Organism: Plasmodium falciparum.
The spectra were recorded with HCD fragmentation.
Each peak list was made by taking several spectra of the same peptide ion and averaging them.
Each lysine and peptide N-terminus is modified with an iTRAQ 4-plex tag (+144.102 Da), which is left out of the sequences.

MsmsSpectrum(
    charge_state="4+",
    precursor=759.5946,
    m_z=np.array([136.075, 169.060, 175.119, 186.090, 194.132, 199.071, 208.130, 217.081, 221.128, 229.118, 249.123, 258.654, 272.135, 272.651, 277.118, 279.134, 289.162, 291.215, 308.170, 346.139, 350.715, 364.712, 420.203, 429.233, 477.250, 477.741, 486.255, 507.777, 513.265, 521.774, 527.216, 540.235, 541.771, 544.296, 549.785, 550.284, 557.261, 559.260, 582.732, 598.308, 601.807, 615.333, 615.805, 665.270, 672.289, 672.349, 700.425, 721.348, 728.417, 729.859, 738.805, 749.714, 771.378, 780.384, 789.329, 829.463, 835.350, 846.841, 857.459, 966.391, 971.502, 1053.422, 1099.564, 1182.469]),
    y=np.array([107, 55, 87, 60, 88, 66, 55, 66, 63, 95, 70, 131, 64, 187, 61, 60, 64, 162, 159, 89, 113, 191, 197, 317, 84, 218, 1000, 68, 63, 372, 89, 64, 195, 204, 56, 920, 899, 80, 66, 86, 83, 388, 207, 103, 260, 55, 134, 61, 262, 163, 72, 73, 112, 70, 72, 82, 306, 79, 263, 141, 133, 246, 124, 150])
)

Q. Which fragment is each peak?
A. {"175.119": "y1", "289.162": "y2", "420.203": "y3", "557.261": "y4", "279.134": "y4^2+", "672.289": "y5", "835.350": "y6", "966.391": "y7", "1053.422": "y8", "527.216": "y8^2+", "1182.469": "y9", "665.270": "y10^2+", "738.805": "y11^2+", "789.329": "y12^2+", "846.841": "y13^2+", "208.130": "b2^2+", "544.296": "b3", "272.651": "b3^2+", "615.333": "b4", "308.170": "b4^2+", "728.417": "b5", "364.712": "b5^2+", "857.459": "b6", "429.233": "b6^2+", "971.502": "b7", "486.255": "b7^2+", "521.774": "b8^2+", "1099.564": "b9", "550.284": "b9^2+", "615.805": "b10^2+", "672.349": "b11^2+", "729.859": "b12^2+", "780.384": "b13^2+", "272.135": "y2-17", "540.235": "y4-17", "582.732": "y9-18^2+", "598.308": "b4-17", "477.250": "b7-18^2+", "477.741": "b7-17^2+", "513.265": "b8-17^2+", "541.771": "b9-17^2+", "721.348": "b12-17^2+", "771.378": "b13-18^2+", "700.425": "a5", "829.463": "a6", "186.090": "internal-NA", "199.071": "internal-DT-18", "217.081": "internal-DT", "221.128": "internal-TF-28", "229.118": "internal-LD", "249.123": "internal-TF", "277.118": "internal-FE", "136.075": "Imm-Y"}

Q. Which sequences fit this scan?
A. RNEALENAGMLDTFFESMYDHMNR - 0.99

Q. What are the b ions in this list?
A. b2, b3, b4, b5, b6, b7, b8, b9, b10, b11, b12 and b13.

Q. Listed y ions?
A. y1, y2, y3, y4, y5, y6, y7, y8, y9, y10, y11, y12 and y13.

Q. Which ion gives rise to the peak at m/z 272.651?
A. That peak, m/z 272.651, is b3^2+: the first 3 residues (RNE), charge 2+.